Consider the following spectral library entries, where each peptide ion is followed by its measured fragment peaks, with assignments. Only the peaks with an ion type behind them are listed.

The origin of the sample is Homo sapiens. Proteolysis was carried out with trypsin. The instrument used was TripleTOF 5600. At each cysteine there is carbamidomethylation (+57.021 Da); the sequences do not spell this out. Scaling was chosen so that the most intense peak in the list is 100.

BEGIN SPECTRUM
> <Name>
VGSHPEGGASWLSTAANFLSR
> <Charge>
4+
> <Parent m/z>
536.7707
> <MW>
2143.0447
#m/z (Th),int,label
159.090,50,imm(W)
262.152,21,y2
282.123,18,int. GSH
375.236,36,y3
381.188,18,b4
522.301,43,y4
524.228,26,b11-H2O++
533.243,18,b11++
636.357,69,y5
707.388,100,y6
778.415,82,y7
792.366,53,b9
861.391,65,b10-H2O
879.389,97,b10
879.470,39,y8
1065.495,46,b11
END SPECTRUM
Certainty: 0.99

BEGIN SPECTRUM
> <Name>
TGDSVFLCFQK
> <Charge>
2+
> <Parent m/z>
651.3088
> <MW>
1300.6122
#m/z (Th),int,label
86.096,58,imm(L/I)
120.082,62,imm(F)
275.170,64,y2
343.128,48,b4-H2O
361.135,26,b4
442.190,57,b5-H2O
582.260,57,y4
842.425,100,y6
1028.519,42,y8
END SPECTRUM
Certainty: 0.99

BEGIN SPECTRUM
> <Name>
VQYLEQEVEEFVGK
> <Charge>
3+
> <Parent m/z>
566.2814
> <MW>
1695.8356
#m/z (Th),int,label
84.045,25,imm(E-H2O)
86.096,27,imm(L/I)
102.057,18,imm(E)
120.081,34,imm(F)
228.133,43,b2
259.094,28,int. EE
277.153,20,int. YL
303.207,19,y3
391.204,39,b3
404.210,18,y7++
450.280,37,y4
504.280,42,b4
534.254,21,int. QYLE
579.314,60,y5
633.319,48,b5
690.352,19,y6-H2O
708.359,100,y6
761.380,53,b6
807.438,57,y7
873.409,20,b7-NH3
918.463,19,y8-H2O
END SPECTRUM
Certainty: 0.99